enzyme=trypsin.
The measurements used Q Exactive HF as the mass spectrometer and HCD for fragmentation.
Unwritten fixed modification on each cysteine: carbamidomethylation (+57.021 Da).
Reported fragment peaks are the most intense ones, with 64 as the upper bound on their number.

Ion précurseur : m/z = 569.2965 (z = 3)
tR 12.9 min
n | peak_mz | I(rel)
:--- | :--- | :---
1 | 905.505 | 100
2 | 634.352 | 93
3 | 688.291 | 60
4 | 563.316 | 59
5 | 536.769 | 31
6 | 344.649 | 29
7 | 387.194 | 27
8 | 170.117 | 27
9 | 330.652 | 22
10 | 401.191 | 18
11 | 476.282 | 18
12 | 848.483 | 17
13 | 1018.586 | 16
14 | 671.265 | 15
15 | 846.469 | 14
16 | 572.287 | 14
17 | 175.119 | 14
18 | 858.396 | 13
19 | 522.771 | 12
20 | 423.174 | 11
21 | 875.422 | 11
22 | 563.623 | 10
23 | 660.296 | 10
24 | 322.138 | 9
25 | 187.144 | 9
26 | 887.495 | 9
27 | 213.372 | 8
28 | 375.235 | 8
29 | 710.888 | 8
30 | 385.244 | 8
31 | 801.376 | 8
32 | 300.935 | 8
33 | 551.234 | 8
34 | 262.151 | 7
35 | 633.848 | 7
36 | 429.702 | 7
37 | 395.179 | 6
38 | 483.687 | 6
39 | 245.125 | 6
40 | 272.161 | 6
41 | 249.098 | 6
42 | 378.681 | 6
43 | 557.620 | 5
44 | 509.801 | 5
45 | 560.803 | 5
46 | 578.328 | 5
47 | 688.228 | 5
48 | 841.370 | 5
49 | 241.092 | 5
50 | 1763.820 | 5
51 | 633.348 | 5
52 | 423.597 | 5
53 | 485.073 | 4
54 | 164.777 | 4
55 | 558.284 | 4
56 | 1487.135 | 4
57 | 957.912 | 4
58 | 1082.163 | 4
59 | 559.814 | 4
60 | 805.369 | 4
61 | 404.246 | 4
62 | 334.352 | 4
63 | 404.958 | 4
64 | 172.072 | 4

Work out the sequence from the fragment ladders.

Precursor at m/z 569.2965 and 3+, hence neutral mass 1704.868 Da.

y ions in order from the C-terminus, measured from water plus a proton (19.018):
y1 175.119: +156.101 = R
y2 262.151: +87.032 = S
y3 375.235: +113.084 = L/I
y4 476.282: +101.047 = T
y5 563.316: +87.034 = S
y6 634.352: +71.036 = A
y 848.483: +214.131 = possibly L/I + T (order not shown)
y 905.505: +57.022 = G
y 1018.586: +113.081 = L/I
Step from the last y ion to MH+: 687.29 = a gap (residues unknown)

b ladder (N-terminus first), start = proton (1.007):
b 172.072: +171.065 = possibly G + N (order not shown)
b 423.174: +251.102 = possibly H + N (order not shown)
b 551.234: +128.060 = Q
b 688.291: +137.057 = H
b 801.376: +113.085 = L/I
b 858.396: +57.020 = G

These steps get as far as [gap 171.065][gap 251.102]QHLG[gap 214.131]ASTLSR, leaving the gaps open. L = Leu or Ile.

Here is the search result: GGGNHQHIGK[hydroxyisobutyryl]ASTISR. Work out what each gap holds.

171.065 = GGG (calculated 171.064)
251.102 = NH (calculated 251.102)
214.131 = K[hydroxyisobutyryl] (calculated 214.132)
The whole peptide comes to 1704.866 Da, against 1704.868 measured.

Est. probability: 90%
Explained peaks:
* 172.072 = b3
* 175.119 = y1
* 245.125 = y2-NH3
* 262.151 = y2
* 272.161 = GK[hydroxyisobutyryl] internal
* 344.649 = b7(2+)
* 375.235 = y3
* 385.244 = IGK[hydroxyisobutyryl] internal
* 395.179 = a5
* 401.191 = b8(2+)
* 423.174 = b5
* 429.702 = b9(2+)
* 476.282 = y4
* 509.801 = y9(2+)
* 536.769 = b10(2+)
* 551.234 = b6
* 563.316 = y5
* 563.623 = parent-NH3(3+)
* 572.287 = b11(2+)
* 578.328 = y10(2+)
* 633.348 = y11-H2O(2+)
* 633.848 = y11-NH3(2+)
* 634.352 = y6
* 660.296 = a7
* 671.265 = b7-NH3
* 688.291 = b7
* 710.888 = y12(2+)
* 801.376 = b8
* 841.370 = b9-NH3
* 848.483 = y7
* 858.396 = b9
* 887.495 = y8-H2O
* 905.505 = y8
* 1018.586 = y9